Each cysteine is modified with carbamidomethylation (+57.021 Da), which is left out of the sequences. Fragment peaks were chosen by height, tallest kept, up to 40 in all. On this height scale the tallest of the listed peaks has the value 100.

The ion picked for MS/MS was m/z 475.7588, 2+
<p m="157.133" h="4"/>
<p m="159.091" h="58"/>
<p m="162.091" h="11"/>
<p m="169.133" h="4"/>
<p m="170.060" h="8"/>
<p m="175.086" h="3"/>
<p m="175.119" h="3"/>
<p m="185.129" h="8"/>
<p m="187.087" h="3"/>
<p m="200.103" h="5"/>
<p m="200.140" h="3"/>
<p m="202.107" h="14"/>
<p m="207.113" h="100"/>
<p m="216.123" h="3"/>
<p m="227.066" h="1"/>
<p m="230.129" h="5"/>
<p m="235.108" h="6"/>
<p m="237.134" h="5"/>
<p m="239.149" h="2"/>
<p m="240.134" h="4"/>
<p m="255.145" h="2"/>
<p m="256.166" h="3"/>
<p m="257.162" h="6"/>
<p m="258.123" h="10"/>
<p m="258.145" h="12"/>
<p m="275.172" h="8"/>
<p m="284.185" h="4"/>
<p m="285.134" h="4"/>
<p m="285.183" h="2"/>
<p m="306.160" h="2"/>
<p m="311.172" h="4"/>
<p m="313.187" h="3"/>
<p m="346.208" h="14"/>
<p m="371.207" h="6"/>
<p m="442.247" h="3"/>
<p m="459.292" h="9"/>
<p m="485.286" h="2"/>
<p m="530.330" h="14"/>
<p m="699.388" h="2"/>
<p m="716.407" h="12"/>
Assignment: SFWALAQK (0.99)
PTMs: none
Bonds covered: 5 of 7
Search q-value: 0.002
From protein: Oxysterol-binding protein (Osbpl7, A2A716)
Species: Mus musculus
What each peak is: 157.133 int(AL-CO), 159.091 immonium W, 185.129 int(AL), 200.103 int(AQ), 207.113 a2+, 230.129 int(WA-CO), 235.108 b2+, 256.166 int(ALA), 257.162 y2-H2O+, 258.123 int(WA), 258.145 y2-NH3+, 275.172 y2+, 313.187 int(LAQ), 346.208 y3+, 371.207 int(WAL), 442.247 int(WALA), 459.292 y4+, 530.330 y5+, 699.388 y6-NH3+, 716.407 y6+

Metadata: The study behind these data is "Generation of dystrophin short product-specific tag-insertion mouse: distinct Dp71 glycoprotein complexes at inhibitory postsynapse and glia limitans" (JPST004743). Origin (species): Mus musculus. Proteins were cut into peptides with trypsin. Fragmentation: HCD; instrument: Q Exactive.